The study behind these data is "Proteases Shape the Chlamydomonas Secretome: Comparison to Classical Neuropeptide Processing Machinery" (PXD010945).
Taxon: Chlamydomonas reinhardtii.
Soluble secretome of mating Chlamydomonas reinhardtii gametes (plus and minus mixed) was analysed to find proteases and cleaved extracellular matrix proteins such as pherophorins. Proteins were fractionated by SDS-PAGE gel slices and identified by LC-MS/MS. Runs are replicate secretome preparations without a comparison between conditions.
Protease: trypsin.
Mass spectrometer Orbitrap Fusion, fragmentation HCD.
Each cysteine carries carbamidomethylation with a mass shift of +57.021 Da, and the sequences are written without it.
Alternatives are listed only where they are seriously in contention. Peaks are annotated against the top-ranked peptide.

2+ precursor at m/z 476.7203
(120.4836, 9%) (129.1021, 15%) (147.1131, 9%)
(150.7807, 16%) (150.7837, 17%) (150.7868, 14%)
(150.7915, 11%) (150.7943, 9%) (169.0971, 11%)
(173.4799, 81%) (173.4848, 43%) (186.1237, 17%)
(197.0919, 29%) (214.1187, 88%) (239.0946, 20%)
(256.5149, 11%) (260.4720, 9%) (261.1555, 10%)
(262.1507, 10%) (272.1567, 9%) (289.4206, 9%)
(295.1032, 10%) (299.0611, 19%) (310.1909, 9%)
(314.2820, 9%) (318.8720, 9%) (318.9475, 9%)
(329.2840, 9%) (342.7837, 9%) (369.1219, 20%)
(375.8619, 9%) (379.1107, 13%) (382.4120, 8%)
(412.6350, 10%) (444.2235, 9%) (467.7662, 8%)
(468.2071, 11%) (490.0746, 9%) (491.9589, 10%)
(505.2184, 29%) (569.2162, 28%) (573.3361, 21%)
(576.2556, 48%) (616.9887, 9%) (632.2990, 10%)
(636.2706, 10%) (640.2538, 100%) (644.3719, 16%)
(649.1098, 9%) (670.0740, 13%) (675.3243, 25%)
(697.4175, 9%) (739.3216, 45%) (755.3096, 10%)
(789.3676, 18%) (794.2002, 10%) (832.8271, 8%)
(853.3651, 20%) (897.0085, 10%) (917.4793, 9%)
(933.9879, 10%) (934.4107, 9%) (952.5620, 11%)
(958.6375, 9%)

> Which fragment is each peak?
a2+ 186.1237; b2-NH3+ 197.0919; b2+ 214.1187; y2+ 262.1507; ACM(+15.99) internal 379.1107; parent-NH3++ 468.2071; y4-CH4SO+ 505.2184; y4+ 569.2162; y5-CH4SO+ 576.2556; y5+ 640.2538; y6-CH4SO+ 675.3243; y6+ 739.3216; y7-CH4SO+ 789.3676; y7+ 853.3651

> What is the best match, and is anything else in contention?
VNVACM(+15.99)SR (firm, 99%)

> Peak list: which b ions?
b2.

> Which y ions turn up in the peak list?
y2, y4, y5, y6 and y7.